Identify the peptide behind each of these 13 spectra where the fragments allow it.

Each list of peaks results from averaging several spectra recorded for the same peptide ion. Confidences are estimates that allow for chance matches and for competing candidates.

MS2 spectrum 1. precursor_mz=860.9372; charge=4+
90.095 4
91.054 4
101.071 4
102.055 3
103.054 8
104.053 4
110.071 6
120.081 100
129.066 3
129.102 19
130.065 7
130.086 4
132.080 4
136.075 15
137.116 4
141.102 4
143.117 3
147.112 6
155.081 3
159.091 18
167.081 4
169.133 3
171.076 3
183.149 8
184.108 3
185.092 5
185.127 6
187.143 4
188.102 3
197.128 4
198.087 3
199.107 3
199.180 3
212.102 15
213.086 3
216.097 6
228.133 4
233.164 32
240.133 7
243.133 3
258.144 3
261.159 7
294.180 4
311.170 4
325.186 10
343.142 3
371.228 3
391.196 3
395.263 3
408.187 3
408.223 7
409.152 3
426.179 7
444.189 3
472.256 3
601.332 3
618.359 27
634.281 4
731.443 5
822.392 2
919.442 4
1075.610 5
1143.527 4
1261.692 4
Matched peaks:
y1: 147.112
y2: 294.180
y3: 408.223
y5: 618.359
y6: 731.443
y9: 1075.610
y10: 1261.692
b2: 261.159
y1-H2O: 129.102
y1-NH3: 130.086
y3-NH3: 391.196
y5-NH3: 601.332
a2: 233.164
int(GP): 155.081
int(PN-CO): 184.108
int(NT-CO): 188.102
int(NT-H2O): 198.087
int(PN): 212.102
int(NT): 216.097
int(LN): 228.133
int(EK-H2O): 240.133
int(EK): 258.144
int(PLN): 325.186
int(PNM): 343.142
int(EKL): 371.228
int(PNMT): 444.189
int(PLNF): 472.256
E immonium: 102.055
M immonium: 104.053
F immonium: 120.081
Y immonium: 136.075
W immonium: 159.091
Ranking:
1) FLNTLYTM[Oxidation]GPS[Carbamyl]PEPNMTILWSEKLPLNFK	0.45
2) FLNTLYTMGPS[Carbamyl]PEPNM[Oxidation]TILWSEKLPLNFK	0.40
The site of the modification is ambiguous.

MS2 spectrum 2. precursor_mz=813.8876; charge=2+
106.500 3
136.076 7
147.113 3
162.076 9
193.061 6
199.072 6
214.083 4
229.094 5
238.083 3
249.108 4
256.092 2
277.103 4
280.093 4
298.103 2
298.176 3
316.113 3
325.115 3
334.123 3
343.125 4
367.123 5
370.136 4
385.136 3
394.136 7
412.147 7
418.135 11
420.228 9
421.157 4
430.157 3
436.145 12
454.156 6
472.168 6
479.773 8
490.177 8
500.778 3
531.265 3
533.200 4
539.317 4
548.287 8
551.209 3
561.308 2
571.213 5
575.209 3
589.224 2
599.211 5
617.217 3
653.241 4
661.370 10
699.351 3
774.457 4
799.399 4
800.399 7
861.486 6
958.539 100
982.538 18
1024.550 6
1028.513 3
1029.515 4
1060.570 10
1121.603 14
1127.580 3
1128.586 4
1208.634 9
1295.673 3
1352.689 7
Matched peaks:
y1: 147.113
y3: 420.228
y4: 548.287
y5: 661.370
y6: 774.457
y7: 861.486
y8: 958.539
y8²⁺: 479.773
y9: 1121.603
y9²⁺: 561.308
y10: 1208.634
y11: 1295.673
y12: 1352.689
y4-NH3: 531.265
int(PSL): 298.176
int(PSLLQ): 539.317
int(PSLLQC[Carbamidomethyl]): 699.351
Y immonium: 136.076
Ranking:
1) [Succinyl]-SSGSSYPSLLQC[Carbamidomethyl]LK	0.99
Chemical formula: C69H111N17O26S

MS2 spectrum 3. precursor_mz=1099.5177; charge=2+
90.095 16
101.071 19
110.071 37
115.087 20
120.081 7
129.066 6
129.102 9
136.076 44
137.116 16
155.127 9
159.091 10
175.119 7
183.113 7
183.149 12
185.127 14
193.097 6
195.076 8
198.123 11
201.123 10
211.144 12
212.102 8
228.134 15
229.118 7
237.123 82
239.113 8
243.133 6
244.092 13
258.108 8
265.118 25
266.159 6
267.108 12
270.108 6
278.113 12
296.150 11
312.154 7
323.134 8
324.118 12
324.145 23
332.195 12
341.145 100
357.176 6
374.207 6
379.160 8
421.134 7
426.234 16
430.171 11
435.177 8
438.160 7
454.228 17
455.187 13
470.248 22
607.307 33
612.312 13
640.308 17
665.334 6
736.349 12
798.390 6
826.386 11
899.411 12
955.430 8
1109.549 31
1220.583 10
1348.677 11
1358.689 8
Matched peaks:
y1: 155.127
y3: 470.248
y4: 607.307
y5: 736.349
y6: 899.411
y8: 1109.549
b2: 265.118
b3: 379.160
y1-H2O: 137.116
y2-H2O: 266.159
y9-NH3: 1220.583
a2: 237.123
int(PQD): 341.145
int(QDI): 357.176
int(PLY): 374.207
int(YEH): 430.171
int(PQDI): 454.228
int(NPQD): 455.187
int(PLYEH): 640.308
int(PLYEHW): 826.386
Q immonium: 101.071
H immonium: 110.071
Y immonium: 136.076
W immonium: 159.091
Ranking:
1) TYNPQDIEQPLYEHWEK[Label:13C(6)15N(2)]	0.99
Chemical formula: C94[13C]6H140N22[15N]2O32

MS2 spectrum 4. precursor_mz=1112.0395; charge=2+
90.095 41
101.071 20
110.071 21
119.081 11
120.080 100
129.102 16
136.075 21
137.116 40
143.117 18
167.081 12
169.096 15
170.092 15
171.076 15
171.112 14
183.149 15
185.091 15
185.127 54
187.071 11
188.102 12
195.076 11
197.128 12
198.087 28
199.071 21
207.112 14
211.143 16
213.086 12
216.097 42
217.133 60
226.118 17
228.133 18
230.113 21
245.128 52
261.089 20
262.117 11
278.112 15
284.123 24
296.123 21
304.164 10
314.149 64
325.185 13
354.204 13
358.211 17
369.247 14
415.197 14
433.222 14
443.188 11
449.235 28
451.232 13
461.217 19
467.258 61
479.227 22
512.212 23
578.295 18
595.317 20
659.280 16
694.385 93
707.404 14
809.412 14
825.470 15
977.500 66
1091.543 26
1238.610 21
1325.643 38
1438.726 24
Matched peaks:
b4: 461.217
b2-H2O: 199.071
b3-H2O: 296.123
b4-H2O: 443.188
b9-NH3: 977.500
b11-H2O: 1238.610
Q immonium: 101.071
F immonium: 120.080
Ranking:
1) Q[Deamidated]SPFSFVLSF[Deamidated]NPADVQPNAR	0.25
2) QSPFSFVLSF[Deamidated]N[Deamidated]PADVQPNAR	0.10
3) QSPFSFVLSF[Deamidated]NPADVQ[Deamidated]PNAR	0.10
4) QSPFSFVLSF[Deamidated]NPADVQPNAR[Deamidated]	0.10
The site of the modification is ambiguous.

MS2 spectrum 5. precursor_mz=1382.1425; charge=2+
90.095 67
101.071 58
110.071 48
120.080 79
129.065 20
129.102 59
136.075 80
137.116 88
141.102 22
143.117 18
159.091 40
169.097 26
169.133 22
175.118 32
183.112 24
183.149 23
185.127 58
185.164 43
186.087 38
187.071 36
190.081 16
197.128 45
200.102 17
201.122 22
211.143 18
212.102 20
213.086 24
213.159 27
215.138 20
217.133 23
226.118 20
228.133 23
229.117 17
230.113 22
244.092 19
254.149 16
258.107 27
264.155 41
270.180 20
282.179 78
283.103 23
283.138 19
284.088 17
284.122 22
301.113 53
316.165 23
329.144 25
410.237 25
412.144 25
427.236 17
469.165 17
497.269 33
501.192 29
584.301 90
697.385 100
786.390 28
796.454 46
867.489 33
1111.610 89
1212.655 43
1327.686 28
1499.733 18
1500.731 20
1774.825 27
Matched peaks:
y1: 175.118
b2: 213.159
b3: 270.180
a2: 185.164
Q immonium: 101.071
F immonium: 120.080
Ranking:
1) VLGEN[Deamidated]GQ[Deamidated]EAVGSMGDDTPFAVLSSQPR	0.30
2) VLGEN[Deamidated]GQEAVGSMGDDTPFAVLSSQ[Deamidated]PR	0.25
The site of the modification is ambiguous.

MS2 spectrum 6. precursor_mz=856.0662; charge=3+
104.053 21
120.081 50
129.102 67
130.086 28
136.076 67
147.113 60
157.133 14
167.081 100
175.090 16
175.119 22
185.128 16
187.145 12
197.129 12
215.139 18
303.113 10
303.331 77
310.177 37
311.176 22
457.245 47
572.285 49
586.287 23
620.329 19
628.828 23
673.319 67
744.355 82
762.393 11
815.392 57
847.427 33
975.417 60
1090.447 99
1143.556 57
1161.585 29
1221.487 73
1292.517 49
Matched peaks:
y1: 147.113
y2: 310.177
y3: 457.245
y4: 586.287
y5: 673.319
y6: 744.355
y7: 815.392
y8: 975.417
y9: 1090.447
y10: 1221.487
y11: 1292.517
b11: 1161.585
y1-H2O: 129.102
y1-NH3: 130.086
b11-H2O: 1143.556
b11-H2O²⁺: 572.285
b12-H2O²⁺: 628.828
int(LA-CO): 157.133
int(LA): 185.128
int(IT-CO): 187.145
int(IT-H2O): 197.129
int(IT): 215.139
int(C[Carbamidomethyl]AA): 303.113
M immonium: 104.053
F immonium: 120.081
Y immonium: 136.076
Ranking:
1) AAGYELGK[Acetyl]DITLAMDC[Carbamidomethyl]AASEFYK	0.65
2) [Acetyl]-AAGYELGKDITLAMDC[Carbamidomethyl]AASEFYK	0.35
The site of the modification is ambiguous.

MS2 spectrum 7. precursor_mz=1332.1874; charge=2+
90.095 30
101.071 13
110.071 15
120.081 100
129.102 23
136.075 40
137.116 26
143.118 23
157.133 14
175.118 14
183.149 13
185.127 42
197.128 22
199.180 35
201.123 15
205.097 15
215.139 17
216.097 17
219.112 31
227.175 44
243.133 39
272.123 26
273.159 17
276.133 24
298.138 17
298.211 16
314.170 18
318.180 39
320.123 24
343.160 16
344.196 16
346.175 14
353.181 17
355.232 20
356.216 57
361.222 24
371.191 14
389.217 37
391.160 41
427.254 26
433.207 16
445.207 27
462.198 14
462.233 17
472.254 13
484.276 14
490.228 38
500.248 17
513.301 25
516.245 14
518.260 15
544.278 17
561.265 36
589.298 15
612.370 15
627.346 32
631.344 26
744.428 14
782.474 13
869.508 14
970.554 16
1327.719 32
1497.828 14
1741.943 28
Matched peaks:
y1: 175.118
b3: 272.123
b5: 490.228
b6: 589.298
b14-H2O: 1327.719
a2: 129.102
a5: 462.233
F immonium: 120.081
Ranking:
1) VGDFAVAVGNPF[Deamidated]GLGQ[Deamidated]TATSGIVSALGR	0.35
2) VGDFAVAVGN[Deamidated]PF[Deamidated]GLGQTATSGIVSALGR	0.15
3) QFIENKNYSIQSIGPMPGSRAGLR	0.15
4) VGDFAVAVGNPF[Deamidated]GLGQTATSGIVSALGR[Deamidated]	0.10

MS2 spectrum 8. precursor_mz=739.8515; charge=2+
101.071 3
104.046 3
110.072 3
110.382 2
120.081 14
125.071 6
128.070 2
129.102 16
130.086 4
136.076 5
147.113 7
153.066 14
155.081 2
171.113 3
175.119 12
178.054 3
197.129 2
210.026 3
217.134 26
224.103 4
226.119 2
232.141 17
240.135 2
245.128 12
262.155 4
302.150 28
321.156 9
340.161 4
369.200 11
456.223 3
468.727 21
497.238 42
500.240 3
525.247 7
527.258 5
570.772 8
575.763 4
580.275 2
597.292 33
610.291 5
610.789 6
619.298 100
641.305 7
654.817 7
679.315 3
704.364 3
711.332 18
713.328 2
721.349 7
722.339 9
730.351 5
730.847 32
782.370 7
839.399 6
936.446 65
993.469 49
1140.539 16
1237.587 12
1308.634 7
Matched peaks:
y1: 175.119
y2: 232.141
y3: 369.200
y4: 500.240
y5: 597.292
y6: 711.332
y7: 782.370
y8: 839.399
y9: 936.446
y9²⁺: 468.727
y10: 993.469
y10²⁺: 497.238
y11: 1140.539
y11²⁺: 570.772
y12: 1237.587
y12²⁺: 619.298
y13: 1308.634
y13²⁺: 654.817
y12-NH3²⁺: 610.789
b2-H2O: 153.066
b3-H2O: 224.103
b4-H2O: 321.156
b6-H2O: 525.247
b8-H2O: 679.315
precursor-H2O²⁺: 730.847
int(GP): 155.081
int(PF-CO): 217.134
int(GAP): 226.119
int(PF): 245.128
int(PFG): 302.150
int(PGAN): 340.161
int(PFGPG): 456.223
int(PFGPGA): 527.258
H immonium: 110.072
F immonium: 120.081
Ranking:
1) [Acetyl]-AGAPFGPGANPMHGR	0.99
Chemical formula: C64H95N21O18S

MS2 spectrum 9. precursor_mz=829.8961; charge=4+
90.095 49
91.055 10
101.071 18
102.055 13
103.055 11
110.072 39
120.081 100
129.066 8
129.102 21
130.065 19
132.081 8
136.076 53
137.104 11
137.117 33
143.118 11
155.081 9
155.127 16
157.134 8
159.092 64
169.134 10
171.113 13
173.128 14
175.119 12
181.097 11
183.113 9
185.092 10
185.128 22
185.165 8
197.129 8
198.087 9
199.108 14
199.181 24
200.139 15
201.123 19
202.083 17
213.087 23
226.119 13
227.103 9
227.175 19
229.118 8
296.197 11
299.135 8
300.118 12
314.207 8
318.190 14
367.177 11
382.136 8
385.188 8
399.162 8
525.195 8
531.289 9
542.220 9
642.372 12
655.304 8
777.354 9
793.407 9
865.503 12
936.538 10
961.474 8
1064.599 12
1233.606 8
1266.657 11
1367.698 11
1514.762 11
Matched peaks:
y1: 155.127
y2: 318.190
y5: 642.372
y7: 865.503
y8: 936.538
y9: 1064.599
y11: 1266.657
y12: 1367.698
y13: 1514.762
y14²⁺: 793.407
b2: 202.083
y1-H2O: 137.117
b4-H2O: 399.162
int(PDS): 300.118
int(PTW-H2O): 367.177
int(PTW): 385.188
int(PDSQN): 542.220
int(PDSQNL): 655.304
Q immonium: 101.071
E immonium: 102.055
F immonium: 120.081
Y immonium: 136.076
W immonium: 159.092
Ranking:
1) SNNTEPTWFPDSQNLAFTSDQAGR[Label:13C(6)15N(4)]PQVYK[Label:13C(6)15N(2)]	0.90
Chemical formula: C133[13C]12H212N34[15N]6O49

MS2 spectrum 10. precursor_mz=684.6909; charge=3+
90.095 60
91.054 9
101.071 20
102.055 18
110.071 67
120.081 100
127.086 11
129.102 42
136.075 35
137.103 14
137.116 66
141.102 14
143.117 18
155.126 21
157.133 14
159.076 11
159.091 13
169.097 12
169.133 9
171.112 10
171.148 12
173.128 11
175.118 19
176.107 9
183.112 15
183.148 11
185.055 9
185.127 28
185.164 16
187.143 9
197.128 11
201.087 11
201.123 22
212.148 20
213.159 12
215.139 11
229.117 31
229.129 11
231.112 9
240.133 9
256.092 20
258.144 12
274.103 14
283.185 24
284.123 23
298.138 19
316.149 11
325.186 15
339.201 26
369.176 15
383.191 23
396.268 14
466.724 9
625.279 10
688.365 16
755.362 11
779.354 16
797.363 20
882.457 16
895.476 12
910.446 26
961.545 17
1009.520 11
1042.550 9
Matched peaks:
b2: 229.117
b3: 316.149
y3-H2O: 258.144
b3-H2O: 298.138
b4-H2O: 369.176
a2: 201.123
int(N[Deamidated]SA-H2O): 256.092
int(N[Deamidated]SA): 274.103
int(GGPL): 325.186
Q immonium: 101.071
H immonium: 110.071
F immonium: 120.081
Ranking:
1) LN[Deamidated]SAVFPGGQGGPLMHVIAGK[Deamidated]	0.60

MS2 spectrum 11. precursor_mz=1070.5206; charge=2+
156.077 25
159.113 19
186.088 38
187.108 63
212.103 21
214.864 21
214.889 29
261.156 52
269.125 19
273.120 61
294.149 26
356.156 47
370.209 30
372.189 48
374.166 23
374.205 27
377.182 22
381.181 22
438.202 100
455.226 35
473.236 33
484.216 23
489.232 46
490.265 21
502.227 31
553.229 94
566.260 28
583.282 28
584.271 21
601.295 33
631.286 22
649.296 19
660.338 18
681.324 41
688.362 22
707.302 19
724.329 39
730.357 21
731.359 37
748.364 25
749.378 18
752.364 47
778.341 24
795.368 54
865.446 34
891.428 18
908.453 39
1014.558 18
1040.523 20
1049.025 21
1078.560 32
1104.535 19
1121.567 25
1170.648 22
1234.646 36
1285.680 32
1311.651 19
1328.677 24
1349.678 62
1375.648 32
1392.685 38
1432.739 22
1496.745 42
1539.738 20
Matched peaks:
y2: 294.149
y3: 381.181
y4: 438.202
y5: 553.229
y13: 1392.685
y14: 1539.738
b2: 187.108
b4: 372.189
b5: 473.236
b6: 601.295
b7: 748.364
y4-CH4SO: 374.205
y5-CH4SO: 489.232
y6-H2O: 707.302
y7-H2O: 778.341
y8-H2O: 891.428
y10-H2O: 1104.535
y13-CH4SO: 1328.677
y13-NH3: 1375.648
b5-H2O: 455.226
b6-H2O: 583.282
b6-NH3: 584.271
b7-H2O: 730.357
a2: 159.113
int(SGQ): 273.120
int(GVNV): 370.209
int(SGQT): 374.166
int(TQF): 377.182
b7 M+1: 749.378
Ranking:
1) VSGQTQFNGVNVLAK[Carboxy]DGSM[Oxidation]K	0.90
Chemical formula: C89H146N26O33S

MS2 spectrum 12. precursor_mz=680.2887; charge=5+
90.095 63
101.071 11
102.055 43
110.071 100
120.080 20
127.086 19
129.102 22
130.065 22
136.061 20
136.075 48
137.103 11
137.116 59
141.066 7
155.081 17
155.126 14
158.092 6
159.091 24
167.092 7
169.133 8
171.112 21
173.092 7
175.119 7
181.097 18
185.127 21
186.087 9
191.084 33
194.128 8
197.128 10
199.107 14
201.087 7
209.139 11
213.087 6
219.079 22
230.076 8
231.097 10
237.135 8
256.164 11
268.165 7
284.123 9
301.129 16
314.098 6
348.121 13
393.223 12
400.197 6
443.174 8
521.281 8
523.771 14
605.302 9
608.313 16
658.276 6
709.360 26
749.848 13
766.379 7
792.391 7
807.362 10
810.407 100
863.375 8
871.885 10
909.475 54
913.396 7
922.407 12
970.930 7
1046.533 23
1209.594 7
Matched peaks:
y10²⁺: 608.313
b2: 219.079
b3: 348.121
y7-NH3²⁺: 400.197
b2-CH4SO: 155.081
b3-CH4SO: 284.123
a2: 191.084
int(PTED): 443.174
Q immonium: 101.071
E immonium: 102.055
H immonium: 110.071
Y immonium: 136.075
W immonium: 159.091
Ranking:
1) M[Oxidation]AEENK[Oxidation]WTDNAEPTEDSSDYHVTTSQHAR[Oxidation]	0.60

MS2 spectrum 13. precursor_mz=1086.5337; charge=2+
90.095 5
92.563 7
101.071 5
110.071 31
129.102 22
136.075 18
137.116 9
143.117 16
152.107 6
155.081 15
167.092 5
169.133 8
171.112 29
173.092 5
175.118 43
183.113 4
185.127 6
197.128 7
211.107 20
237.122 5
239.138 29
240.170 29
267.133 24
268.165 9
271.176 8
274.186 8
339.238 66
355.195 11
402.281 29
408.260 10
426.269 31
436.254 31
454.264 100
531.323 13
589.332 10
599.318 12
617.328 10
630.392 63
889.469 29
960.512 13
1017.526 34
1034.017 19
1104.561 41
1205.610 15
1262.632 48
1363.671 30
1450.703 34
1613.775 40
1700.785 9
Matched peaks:
y1: 175.118
y2: 274.186
y3: 402.281
y4: 531.323
y5: 630.392
y8: 889.469
y9: 960.512
y10: 1017.526
y11: 1104.561
y12: 1205.610
y13: 1262.632
y14: 1363.671
y15: 1450.703
y16: 1613.775
b2: 171.112
a2: 143.117
Y immonium: 136.075
Ranking:
1) VAMLS[Carbamidomethyl]YSTGTSGAGSDVEKVR	0.99
Chemical formula: C90H150N26O34S

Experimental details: The sample was obtained from Escherichia coli. Method used for fragmentation: HCD.